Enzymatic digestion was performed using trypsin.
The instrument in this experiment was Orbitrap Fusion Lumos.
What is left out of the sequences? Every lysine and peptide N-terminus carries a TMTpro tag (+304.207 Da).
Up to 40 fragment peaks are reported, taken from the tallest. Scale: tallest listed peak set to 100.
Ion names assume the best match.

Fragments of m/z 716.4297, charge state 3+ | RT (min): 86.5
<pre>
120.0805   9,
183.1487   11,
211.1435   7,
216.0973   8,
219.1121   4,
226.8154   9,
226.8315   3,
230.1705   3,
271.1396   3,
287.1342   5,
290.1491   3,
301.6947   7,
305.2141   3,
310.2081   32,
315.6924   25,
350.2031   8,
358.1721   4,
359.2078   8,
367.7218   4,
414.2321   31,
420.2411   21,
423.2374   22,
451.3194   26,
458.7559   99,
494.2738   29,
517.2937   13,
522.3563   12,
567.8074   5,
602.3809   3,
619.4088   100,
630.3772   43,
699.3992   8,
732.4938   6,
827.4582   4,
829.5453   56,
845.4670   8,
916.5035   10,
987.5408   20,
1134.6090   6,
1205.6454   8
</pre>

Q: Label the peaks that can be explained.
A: y3 at 619.4088 | y5 at 829.5453 | b3 at 630.3772 | y3++ at 310.2081 | y1 at 451.3194 | b1 at 420.2411 | b7 at 987.5408 | b2 at 517.2937 | y2 at 522.3563 | internal PI-CO at 183.1487 | b6 at 916.5035 | F immonium at 120.0805 | internal SQ at 216.0973 | b5 at 845.4670 | b9 at 1205.6454 | b4-H2O at 699.3992 | y3-NH3++ at 301.6947 | internal PI at 211.1435 | y4 at 732.4938 | b8 at 1134.6090 | internal SQA at 287.1342 | b5-H2O at 827.4582 | internal SQAA at 358.1721 | internal AF at 219.1121 | a3 at 602.3809 | internal AAF at 290.1491 | tag ion at 305.2141 | internal QAA at 271.1396

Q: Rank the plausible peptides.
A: DPISQAAFALPLPAK
Conf.: 99%
Alternative assignments: none in contention

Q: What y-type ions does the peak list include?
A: y1, y2, y3, y4 and y5.

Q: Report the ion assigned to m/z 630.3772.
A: The peak at m/z 630.3772 comes from b3, that is, the first 3 residues (DPI), charge 1+.

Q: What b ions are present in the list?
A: b1, b2, b3, b5, b6, b7, b8 and b9.

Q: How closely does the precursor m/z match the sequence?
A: Taking 716.4289 as the calculated m/z, the error equals +1.2 ppm.